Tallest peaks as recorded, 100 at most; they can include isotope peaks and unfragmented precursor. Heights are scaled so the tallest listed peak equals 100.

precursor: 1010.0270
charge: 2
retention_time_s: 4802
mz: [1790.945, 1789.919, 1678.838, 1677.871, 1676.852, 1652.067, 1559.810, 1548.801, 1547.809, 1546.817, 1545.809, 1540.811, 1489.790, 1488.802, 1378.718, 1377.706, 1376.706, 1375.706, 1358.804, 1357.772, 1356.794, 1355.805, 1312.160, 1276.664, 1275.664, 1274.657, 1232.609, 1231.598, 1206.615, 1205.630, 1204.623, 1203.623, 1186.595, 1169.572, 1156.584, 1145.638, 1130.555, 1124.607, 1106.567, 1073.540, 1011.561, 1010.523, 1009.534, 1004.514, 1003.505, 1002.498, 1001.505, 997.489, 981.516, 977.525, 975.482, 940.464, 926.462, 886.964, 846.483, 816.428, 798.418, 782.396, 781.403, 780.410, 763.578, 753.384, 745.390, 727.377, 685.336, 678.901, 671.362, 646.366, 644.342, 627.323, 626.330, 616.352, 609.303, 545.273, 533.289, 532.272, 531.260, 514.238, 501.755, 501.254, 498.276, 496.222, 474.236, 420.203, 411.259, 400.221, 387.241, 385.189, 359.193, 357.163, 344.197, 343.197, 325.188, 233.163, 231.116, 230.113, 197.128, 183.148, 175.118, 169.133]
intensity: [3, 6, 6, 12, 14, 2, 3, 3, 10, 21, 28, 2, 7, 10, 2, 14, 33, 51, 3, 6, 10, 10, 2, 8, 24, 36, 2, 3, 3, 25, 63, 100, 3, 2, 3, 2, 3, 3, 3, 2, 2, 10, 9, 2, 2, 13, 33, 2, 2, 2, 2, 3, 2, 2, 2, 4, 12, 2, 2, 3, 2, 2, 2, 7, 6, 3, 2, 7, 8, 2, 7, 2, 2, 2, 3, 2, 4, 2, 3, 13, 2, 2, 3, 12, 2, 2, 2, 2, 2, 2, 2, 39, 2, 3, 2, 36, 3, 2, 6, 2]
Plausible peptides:
* TQLMGLTAPEMTVLIGGMR (very high)
Modifications: none | Calculated monoisotopic mass: 2018.0363 Da | Error: +1.6 ppm | Explained intensity: 74% | Bonds covered: 14 of 18 | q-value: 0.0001 | Taxon: Synechocystis sp. | Order taken from the database: T1-Q2, T12-V13, G16-M18
Explained peaks:
- 175.118: y1
- 420.203: y4
- 533.289: y5
- 646.366: y6
- 846.483: y8
- 977.525: y9
- 1106.567: y10
- 1203.623: y11
- 1274.657: y12
- 1375.706: y13
- 1545.809: y15
- 1676.852: y16
- 1789.919: y17
- 230.113: b2
- 343.197: b3
- 474.236: b4
- 531.260: b5
- 644.342: b6
- 745.390: b7
- 816.428: b8
- 545.273: y10-NH3(2+)
- 1186.595: y11-NH3
- 886.964: y17-NH3(2+)
- 325.188: b3-H2O
- 626.330: b6-H2O
- 727.377: b7-H2O
- 798.418: b8-H2O
- 616.352: a6
- 1001.505: p-NH3(2+)
- 231.116: b2 iso1
- 344.197: b3 iso1
- 1204.623: y11 iso1
- 1205.630: y11 iso2
- 1275.664: y12 iso1
- 1276.664: y12 iso2
- 1376.706: y13 iso1
- 1377.706: y13 iso2
- 1378.718: y13 iso3
- 1546.817: y15 iso1
- 1547.809: y15 iso2
- 1548.801: y15 iso3

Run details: The specimen is from Synechocystis sp. PCC 6803 substr. GT-S. The sample: treatment: BS3 chemical cross-linking. The proteins were cleaved with trypsin. MS instrument: Q Exactive HF.